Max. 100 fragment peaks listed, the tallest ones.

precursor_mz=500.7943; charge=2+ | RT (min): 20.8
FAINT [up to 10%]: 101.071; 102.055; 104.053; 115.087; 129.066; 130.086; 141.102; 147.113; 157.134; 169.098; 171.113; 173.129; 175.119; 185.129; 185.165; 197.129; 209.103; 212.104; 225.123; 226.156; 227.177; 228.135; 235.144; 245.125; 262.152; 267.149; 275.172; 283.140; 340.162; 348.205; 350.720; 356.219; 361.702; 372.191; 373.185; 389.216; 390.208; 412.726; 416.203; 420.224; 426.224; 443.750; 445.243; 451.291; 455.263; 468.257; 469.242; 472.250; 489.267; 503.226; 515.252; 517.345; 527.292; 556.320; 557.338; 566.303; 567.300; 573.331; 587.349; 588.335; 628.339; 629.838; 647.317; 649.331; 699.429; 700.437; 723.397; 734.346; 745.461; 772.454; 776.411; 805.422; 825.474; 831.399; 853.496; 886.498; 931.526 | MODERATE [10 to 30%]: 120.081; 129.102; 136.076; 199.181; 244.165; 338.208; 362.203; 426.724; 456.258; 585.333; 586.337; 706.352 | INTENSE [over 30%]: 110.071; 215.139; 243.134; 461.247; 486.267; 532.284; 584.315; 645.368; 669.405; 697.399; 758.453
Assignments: 175.12 is y1 +R; 262.15 is y2 +S; 390.21 is y3 +Q; 461.25 is y4 +A; 532.28 is y5 +A; 645.37 is y6 +L; 758.45 is y7 +L; 243.13 is b2 +EI; 356.22 is b3 +L; 245.13 is y2-NH3; 373.19 is y3-NH3; 515.25 is y5-NH3; 628.34 is y6-NH3; 225.12 is b2-H2O; 338.21 is b3-H2O; 451.29 is b4-H2O; 102.06 is a1; 215.14 is a2; 101.07 is Imm-Q
Candidates:
1) EILLAAQSR, probability 0.99
PTMs: none | Chemical formula: C43H77N13O14 | Theoretical neutral mass: 999.5713 Da | Mass error: +2.7 ppm | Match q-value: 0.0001 | Protein match: Serine/threonine protein kinase (Amuc_0589, B2UPE9) | Residues: 656-664 | Protein's organism: Akkermansia muciniphila
Further peaks fit a co-eluting peptide: RIADAGLVGYPNAGK/3 at m/z 501.28, with 147.11 is y1; 275.17 is y3; 389.22 is y4; 456.26 is b4; 486.27 is y5; 527.29 is b5; 584.32 is b6; 649.33 is y6; 697.40 is b7; 706.35 is y7; 805.42 is y8

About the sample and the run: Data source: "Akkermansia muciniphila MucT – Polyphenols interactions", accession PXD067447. This one is from Akkermansia muciniphila ATCC BAA-835. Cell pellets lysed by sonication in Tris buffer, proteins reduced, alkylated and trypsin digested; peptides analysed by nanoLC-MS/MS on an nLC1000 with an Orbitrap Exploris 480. The sample: strain: MucT (ATCC BAA-835); material: cells; medium: basal medium; treatment: vehicle control; time: 21 h. Peptides were produced with trypsin as the protease. Data were collected with HCD fragmentation on Orbitrap Exploris 480.